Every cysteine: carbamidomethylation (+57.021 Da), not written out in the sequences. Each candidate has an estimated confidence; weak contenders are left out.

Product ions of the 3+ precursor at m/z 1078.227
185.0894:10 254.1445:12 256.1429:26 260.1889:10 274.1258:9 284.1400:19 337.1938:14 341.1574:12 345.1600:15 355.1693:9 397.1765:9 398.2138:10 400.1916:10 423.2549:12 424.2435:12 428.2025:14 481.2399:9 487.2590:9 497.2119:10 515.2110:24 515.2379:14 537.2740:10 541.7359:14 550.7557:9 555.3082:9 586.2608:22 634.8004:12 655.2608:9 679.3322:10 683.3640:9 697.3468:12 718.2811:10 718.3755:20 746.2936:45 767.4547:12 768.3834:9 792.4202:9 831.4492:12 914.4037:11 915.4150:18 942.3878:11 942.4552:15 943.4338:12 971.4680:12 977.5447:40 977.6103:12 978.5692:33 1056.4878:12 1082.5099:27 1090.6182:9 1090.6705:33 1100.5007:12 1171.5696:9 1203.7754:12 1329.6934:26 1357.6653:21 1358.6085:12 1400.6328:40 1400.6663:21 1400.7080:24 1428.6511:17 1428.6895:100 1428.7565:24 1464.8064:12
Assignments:
- PWG internal, 341.1574
- b3, 400.1916
- y3, 423.2549
- b4-H2O, 497.2119
- b4, 515.2110
- b10-H2O 2+, 541.7359
- b5, 586.2608
- b12-H2O 2+, 634.8004
- b6, 746.2936
- y8, 977.5447
- y9, 1090.6182
- b10, 1100.5007
- b14, 1428.6511
- y13, 1464.8064
Best candidate: RNEDACPVGTVSAAPWGSSSILPISWAYIK 90%
Modifications: only the fixed ones | Molecular formula: C145H222N38O44S | Theoretical neutral mass: 3231.6023 Da | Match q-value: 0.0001 | Protein's organism: Homo sapiens | Neutral mass: 3231.659 Da

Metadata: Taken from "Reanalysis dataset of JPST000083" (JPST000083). The biological material was derived from Homo sapiens. Conditions of this sample: strain: 414C2 induced pluripotent stem cell line; material: cells. Proteins were subjected to digestion with trypsin. Note that the instrument was TripleTOF 5600.